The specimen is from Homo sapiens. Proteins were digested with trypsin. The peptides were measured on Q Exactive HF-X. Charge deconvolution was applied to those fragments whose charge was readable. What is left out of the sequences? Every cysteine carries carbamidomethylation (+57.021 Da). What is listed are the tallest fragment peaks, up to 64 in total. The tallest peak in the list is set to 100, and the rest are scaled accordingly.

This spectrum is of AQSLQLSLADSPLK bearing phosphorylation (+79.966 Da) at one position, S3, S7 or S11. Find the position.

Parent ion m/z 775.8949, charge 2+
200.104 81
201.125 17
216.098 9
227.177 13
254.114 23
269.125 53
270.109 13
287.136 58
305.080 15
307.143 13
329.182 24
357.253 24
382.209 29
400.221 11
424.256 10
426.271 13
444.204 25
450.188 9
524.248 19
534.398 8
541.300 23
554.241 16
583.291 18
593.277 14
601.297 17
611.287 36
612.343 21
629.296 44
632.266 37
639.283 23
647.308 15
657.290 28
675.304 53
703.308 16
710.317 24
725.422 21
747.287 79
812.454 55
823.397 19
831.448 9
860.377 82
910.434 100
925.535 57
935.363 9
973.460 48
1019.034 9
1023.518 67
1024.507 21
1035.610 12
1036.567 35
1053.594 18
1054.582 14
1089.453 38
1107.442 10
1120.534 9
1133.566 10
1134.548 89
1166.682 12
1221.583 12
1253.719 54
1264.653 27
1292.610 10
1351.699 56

The observation of y5 at 639.283, y6 at 710.317 and y7 at 823.397 is consistent with S11 and inconsistent with S7. The observation of b3 at 287.136, y8 at 910.434 and y9 at 1023.518 is consistent with S11 and inconsistent with S3. The site is S11, and the peptide is written AQSLQLSLADS[Phospho]PLK.

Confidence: almost certain
Assigned peaks:
357.253: y3
524.248: y4
639.283: y5
710.317: y6
823.397: y7
910.434: y8
1023.518: y9
1264.653: y11
1351.699: y12
200.104: b2
287.136: b3
400.221: b4
426.271: y4-H3PO4
541.300: y5-H3PO4
612.343: y6-H3PO4
725.422: y7-H3PO4
812.454: y8-H3PO4
925.535: y9-H3PO4
1053.594: y10-H3PO4
1133.566: y10-H2O
1134.548: y10-NH3
1166.682: y11-H3PO4
1253.719: y12-H3PO4
269.125: b3-H2O
270.109: b3-NH3
382.209: b4-H2O
201.125: internal-SL
216.098: internal-QS
329.182: internal-QSL